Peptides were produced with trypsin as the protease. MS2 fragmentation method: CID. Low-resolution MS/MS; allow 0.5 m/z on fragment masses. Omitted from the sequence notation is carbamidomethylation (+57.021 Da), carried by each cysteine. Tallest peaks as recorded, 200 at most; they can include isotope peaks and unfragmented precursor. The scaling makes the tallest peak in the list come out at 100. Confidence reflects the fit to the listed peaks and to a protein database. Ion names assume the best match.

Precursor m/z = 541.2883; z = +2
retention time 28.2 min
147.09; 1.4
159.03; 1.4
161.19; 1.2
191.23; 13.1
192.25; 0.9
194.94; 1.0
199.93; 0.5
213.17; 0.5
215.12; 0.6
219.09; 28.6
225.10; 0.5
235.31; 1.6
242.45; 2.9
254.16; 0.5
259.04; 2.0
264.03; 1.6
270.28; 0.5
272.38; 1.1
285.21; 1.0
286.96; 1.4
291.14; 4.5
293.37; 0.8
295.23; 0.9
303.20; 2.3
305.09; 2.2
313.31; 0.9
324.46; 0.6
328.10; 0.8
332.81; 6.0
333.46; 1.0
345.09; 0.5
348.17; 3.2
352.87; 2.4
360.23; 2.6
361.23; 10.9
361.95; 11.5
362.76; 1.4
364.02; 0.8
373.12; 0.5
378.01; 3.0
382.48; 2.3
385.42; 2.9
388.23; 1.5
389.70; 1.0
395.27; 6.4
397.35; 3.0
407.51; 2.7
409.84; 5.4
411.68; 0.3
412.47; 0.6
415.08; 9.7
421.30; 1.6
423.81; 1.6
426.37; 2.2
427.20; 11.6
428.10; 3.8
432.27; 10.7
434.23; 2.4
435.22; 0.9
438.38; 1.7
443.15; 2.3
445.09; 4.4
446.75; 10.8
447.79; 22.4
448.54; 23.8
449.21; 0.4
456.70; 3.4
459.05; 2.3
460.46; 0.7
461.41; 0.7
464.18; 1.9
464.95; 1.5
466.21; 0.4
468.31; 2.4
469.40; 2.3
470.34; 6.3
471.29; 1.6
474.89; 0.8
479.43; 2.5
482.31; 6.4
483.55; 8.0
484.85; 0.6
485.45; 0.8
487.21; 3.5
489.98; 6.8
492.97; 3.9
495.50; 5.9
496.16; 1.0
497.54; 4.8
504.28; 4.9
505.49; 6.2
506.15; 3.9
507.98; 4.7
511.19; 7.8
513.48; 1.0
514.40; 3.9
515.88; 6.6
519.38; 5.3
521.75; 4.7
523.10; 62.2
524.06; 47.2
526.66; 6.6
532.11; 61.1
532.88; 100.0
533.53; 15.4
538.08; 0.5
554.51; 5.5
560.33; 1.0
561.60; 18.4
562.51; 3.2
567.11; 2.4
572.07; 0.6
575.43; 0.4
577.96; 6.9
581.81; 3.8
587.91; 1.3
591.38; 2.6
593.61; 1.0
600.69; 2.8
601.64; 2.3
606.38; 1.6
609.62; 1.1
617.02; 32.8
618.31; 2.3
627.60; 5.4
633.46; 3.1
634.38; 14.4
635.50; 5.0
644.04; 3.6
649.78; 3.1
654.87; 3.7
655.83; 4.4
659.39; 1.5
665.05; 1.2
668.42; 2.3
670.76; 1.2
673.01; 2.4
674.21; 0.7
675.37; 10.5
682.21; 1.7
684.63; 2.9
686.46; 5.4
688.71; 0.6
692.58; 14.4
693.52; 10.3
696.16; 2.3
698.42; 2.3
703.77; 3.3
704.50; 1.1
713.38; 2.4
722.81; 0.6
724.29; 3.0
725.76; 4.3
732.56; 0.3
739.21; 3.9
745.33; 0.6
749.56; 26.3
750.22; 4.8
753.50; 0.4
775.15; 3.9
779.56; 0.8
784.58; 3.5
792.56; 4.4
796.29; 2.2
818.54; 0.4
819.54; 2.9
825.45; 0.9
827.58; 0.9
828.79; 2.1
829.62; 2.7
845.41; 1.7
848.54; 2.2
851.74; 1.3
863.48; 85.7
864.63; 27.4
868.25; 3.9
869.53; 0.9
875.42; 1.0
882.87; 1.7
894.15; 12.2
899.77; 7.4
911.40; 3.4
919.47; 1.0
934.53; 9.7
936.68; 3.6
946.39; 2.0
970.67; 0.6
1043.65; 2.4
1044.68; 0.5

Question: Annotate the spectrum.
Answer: 863.48: y8 | 532.11: prec-H2O 2+ | 219.09: b2 | 864.63: y8 iso1 | 749.56: y7 | 448.54: y4 | 561.60: y5 | 692.58: y6 | 634.38: b6 | 191.23: a2 | 361.23: y3 | 432.27: y8 2+ | 675.37: y6-NH3 | 934.53: y9 | 635.50: b6 iso1 | 504.28: b5-NH3 | 562.51: y5 iso1

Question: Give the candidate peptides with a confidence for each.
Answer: FANGMLSTLK
ID confidence: firm

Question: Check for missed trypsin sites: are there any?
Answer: No site was missed.